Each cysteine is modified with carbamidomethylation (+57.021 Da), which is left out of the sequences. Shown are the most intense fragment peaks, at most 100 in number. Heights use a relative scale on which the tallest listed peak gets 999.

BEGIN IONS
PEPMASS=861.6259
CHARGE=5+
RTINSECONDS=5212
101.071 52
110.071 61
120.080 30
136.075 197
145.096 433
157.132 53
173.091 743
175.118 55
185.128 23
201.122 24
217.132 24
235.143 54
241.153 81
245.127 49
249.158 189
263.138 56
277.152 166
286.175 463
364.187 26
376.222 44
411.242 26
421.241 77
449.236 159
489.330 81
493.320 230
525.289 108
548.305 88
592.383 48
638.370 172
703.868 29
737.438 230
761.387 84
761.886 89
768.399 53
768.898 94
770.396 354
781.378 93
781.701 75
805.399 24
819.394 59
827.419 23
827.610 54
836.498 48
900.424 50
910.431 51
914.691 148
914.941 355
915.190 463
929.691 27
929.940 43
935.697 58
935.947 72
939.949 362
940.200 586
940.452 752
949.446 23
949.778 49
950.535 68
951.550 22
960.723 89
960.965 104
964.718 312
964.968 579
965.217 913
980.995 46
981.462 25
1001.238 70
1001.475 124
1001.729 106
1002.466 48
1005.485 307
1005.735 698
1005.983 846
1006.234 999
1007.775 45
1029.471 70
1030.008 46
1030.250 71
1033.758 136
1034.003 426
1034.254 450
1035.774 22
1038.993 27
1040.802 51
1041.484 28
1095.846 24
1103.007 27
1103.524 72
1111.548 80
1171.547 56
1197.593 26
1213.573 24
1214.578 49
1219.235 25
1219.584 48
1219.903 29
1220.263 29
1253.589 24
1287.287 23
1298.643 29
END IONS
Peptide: TALYVTPLDRVTEFGGELHEDGGKLFCTSCNVVLNHVR (confidence 90%)
Mods: only the fixed ones
Monoisotopic mass: 4303.1154 Da
Mass error: -5.2 ppm
Matched intensity: 22%
Protein match: CGG triplet repeat-binding protein 1 (CGGBP1, Q9UFW8)
Position in protein: 17-54
Measured neutral mass: 4303.093 Da
Order taken from the database: T1-A2, P7-L18, E20-D21, G22-C27, S29-C30, H36-V37
Peak identities: 173.091 b2, 286.175 b3, 145.096 a2, 737.438 y6, 136.075 immonium Y, 638.370 y5, 449.236 b4, 525.289 y4, 781.378 y20(3+), 548.305 b5, 421.241 a4, 950.535 y8, 110.071 immonium H, 1171.547 y20(2+), 175.118 y1, 836.498 y7, 1219.584 y21-17(2+), 1030.008 y18-17(2+), 980.995 y17(2+), 376.222 internal-LYV, 120.080 immonium F, 1298.643 y11, 1103.007 y19(2+), 1197.593 y10, 411.242 y3, 364.187 internal-YVT, 1219.235 y32(3+)

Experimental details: Species of origin: Homo sapiens. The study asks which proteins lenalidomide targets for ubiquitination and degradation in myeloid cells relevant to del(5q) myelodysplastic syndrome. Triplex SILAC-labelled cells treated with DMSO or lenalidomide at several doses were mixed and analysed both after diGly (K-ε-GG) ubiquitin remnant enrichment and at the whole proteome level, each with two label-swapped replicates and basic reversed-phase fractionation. The sample: extract: whole proteome; method: triplex SILAC (light/medium/heavy), basic reversed-phase fractionation, Q Exactive; silac mix: light lenalidomide 1 uM, medium lenalidomide 10 uM, heavy DMSO; fraction: 23. The proteins were cleaved with trypsin. Dissociation method: HCD.